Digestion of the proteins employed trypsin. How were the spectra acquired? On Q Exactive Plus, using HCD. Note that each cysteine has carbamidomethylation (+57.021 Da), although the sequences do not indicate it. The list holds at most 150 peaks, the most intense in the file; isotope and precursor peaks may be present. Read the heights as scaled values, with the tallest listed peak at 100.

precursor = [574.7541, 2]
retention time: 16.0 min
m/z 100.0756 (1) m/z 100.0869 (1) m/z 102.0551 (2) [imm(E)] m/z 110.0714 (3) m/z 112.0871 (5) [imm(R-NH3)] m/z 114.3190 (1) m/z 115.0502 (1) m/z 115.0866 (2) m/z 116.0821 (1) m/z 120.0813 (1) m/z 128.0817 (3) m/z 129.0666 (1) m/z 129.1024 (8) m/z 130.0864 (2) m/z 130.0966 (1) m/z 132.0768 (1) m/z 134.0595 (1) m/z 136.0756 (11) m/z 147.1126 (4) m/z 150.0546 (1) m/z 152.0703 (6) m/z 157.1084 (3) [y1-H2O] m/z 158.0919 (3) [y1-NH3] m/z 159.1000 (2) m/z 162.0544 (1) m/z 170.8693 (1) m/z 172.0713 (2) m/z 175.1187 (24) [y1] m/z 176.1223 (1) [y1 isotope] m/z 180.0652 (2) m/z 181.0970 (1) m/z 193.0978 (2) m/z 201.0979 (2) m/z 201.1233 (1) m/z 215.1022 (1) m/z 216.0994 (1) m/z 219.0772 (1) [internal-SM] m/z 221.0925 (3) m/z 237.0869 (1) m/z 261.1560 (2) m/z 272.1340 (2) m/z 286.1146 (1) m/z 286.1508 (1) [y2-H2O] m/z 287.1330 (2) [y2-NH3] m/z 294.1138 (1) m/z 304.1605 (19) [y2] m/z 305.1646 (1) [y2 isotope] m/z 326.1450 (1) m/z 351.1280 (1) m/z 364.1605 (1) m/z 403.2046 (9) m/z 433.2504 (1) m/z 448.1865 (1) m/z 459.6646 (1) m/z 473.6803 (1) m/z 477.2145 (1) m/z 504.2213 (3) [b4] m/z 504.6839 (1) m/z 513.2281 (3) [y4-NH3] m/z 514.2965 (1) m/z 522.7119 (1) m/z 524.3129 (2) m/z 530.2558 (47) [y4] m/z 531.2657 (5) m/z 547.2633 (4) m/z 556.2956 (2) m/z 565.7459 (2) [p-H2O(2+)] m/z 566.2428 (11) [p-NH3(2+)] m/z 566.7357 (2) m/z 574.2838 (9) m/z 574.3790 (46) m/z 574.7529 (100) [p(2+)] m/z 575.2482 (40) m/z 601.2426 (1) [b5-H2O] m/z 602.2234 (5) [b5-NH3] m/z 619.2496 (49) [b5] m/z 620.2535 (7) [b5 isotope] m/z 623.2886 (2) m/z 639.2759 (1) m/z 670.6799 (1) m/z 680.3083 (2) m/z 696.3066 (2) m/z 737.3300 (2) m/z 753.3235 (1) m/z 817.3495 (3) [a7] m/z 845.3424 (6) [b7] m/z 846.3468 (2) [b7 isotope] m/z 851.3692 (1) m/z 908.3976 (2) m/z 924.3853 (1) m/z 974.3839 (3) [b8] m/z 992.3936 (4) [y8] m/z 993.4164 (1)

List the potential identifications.
RSMEDPEER (0.99)

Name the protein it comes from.
Uncharacterized protein (Mp_4g10230, A0AAF6B8D8), residues 14 to 22.